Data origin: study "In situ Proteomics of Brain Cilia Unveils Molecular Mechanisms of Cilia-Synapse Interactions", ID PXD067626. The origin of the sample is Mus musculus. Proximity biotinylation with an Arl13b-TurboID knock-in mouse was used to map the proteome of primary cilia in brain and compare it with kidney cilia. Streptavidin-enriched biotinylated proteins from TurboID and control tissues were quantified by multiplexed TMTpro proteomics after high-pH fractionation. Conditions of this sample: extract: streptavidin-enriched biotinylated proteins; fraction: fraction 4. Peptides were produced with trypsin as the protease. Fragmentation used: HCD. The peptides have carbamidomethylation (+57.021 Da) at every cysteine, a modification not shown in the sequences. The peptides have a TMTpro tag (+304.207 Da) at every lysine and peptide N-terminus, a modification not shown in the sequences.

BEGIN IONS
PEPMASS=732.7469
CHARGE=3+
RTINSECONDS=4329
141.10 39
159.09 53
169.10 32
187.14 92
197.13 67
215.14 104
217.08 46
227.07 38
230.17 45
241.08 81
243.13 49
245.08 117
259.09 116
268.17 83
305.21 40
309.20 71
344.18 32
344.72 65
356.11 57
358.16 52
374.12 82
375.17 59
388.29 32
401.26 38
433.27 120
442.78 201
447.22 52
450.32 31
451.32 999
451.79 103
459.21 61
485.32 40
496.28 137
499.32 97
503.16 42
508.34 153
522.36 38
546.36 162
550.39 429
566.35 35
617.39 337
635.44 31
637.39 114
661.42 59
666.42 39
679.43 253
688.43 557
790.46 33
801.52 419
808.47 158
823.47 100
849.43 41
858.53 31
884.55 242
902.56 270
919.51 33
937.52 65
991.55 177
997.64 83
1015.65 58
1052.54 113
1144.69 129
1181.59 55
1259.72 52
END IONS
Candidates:
  QLAALTLEDEEEVK, very high
PTMs: only the fixed ones; Molecular formula: C84[13C]14H164N18[15N]4O33; Error: +0.3 ppm; Intensity explained: 75%; Backbone bonds with an ion: 13 of 13; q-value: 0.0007; Observed mass: 2195.219 Da; Residues whose order the peaks leave open: none
Interpreted peaks: y1 at 451.32, b4 at 688.43, y2 at 550.39, b5 at 801.52, b3 at 617.39, b6 at 902.56, y3 at 679.43, b6-H2O at 884.55, b2 at 546.36, y4 at 808.47, b8 at 1144.69, b1 at 433.27, internal ED at 245.08, internal EE at 259.09, y6 at 1052.54, internal LT at 215.14, internal LT-CO at 187.14, b7-H2O at 997.64, internal EDE at 374.12, internal EE-H2O at 241.08, internal LT-H2O at 197.13, y5 at 937.52, internal TLED at 459.21, y3-H2O at 661.42, b7 at 1015.65, internal EDE-H2O at 356.11, y7 at 1181.59, b9 at 1259.72, internal LED at 358.16, internal LE at 243.13, internal ED-CO at 217.08, internal EDEE at 503.16, whole tag at 305.21, internal ED-H2O at 227.07, y4-H2O at 790.46, y5-H2O at 919.51, internal TLE at 344.18